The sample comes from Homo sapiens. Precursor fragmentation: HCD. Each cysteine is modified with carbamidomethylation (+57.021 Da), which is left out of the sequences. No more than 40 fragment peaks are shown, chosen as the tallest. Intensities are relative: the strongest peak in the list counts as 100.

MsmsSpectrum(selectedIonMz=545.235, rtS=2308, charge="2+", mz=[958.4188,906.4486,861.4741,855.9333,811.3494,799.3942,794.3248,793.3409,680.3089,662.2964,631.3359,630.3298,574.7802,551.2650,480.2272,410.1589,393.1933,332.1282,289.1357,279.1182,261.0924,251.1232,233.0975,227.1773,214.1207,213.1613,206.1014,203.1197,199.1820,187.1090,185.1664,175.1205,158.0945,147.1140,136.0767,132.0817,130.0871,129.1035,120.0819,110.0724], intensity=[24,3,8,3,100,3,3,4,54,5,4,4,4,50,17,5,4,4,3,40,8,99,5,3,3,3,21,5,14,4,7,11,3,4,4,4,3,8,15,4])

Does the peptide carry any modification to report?
No, nothing to report.

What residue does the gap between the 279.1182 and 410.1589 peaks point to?
The match is methionine (M): gap 131.0407, residue mass 131.0405.

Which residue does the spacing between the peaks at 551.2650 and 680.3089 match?
The gap amounts to 129.0439; the matching residue is glutamate (E) at residue mass 129.0426.

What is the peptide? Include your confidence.
* MFMEASSMR (99%)

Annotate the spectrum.
120.0819 = imm(F), 158.0945 = y1-NH3, 175.1205 = y1, 233.0975 = int. ME-CO, 251.1232 = a2, 261.0924 = int. ME, 279.1182 = b2, 289.1357 = y2-NH3, 332.1282 = int. MEA, 393.1933 = y3, 410.1589 = b3, 480.2272 = y4, 551.2650 = y5, 662.2964 = y6-H2O, 680.3089 = y6, 793.3409 = y7-H2O, 794.3248 = y7-NH3, 811.3494 = y7, 958.4188 = y8